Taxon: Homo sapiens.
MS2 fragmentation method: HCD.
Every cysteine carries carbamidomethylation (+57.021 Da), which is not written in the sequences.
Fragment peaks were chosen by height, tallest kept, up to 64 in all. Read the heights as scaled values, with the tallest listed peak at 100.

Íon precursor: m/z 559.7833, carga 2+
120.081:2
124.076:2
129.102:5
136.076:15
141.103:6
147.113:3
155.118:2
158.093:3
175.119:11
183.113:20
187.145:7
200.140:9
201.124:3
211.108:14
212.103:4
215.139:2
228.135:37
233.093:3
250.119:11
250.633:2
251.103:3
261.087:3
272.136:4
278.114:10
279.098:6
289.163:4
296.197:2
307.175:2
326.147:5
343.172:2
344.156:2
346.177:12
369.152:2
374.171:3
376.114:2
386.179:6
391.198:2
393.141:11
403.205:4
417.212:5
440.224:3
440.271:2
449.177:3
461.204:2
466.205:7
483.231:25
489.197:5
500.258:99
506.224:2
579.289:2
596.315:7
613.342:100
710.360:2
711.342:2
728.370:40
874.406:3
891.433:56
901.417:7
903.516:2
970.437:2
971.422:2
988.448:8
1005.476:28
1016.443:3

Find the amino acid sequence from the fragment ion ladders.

Precursor (2+) at m/z 559.7833: neutral mass 1117.552 Da.

The y ladder begins at 19.018 (water plus a proton) and is read from the C-terminus:
y1 175.119: +156.101 = R
y2 289.163: +114.044 = N
y3 403.205: +114.042 = N
y4 500.258: +97.053 = P
y5 613.342: +113.084 = L/I
y6 728.370: +115.028 = D
y7 891.433: +163.063 = Y
y8 1005.476: +114.043 = N
Subtract the last y ion from the whole peptide (MH+): 113.08 = L/I

b series | from N-terminus | start H+ (1.007):
b2 228.135: +227.128 = possibly A + R, or L/I + N, or Q + V (order not shown)
b3 391.198: +163.063 = Y
b4 506.224: +115.026 = D

Match: INYDLPNNR, calculated mass 1117.552 Da. The mass differences alone cannot distinguish L from I.

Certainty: secure, 99%
Annotation: 136.076 = immonium Y, 158.093 = y1-17, 175.119 = y1, 200.140 = a2, 211.108 = b2-17, 212.103 = int PN, 228.135 = b2, 250.119 = int NY-28, 250.633 = y4^2, 251.103 = int YD-28, 272.136 = y2-17, 278.114 = int NY, 279.098 = int YD, 289.163 = y2, 307.175 = y5^2, 326.147 = int PNN, 374.171 = b3-17, 386.179 = y3-17, 391.198 = b3, 393.141 = int NYD, 403.205 = y3, 483.231 = y4-17, 489.197 = b4-17, 500.258 = y4, 506.224 = b4, 596.315 = y5-17, 613.342 = y5, 710.360 = y6-18, 711.342 = y6-17, 728.370 = y6, 874.406 = y7-17, 891.433 = y7, 988.448 = y8-17, 1005.476 = y8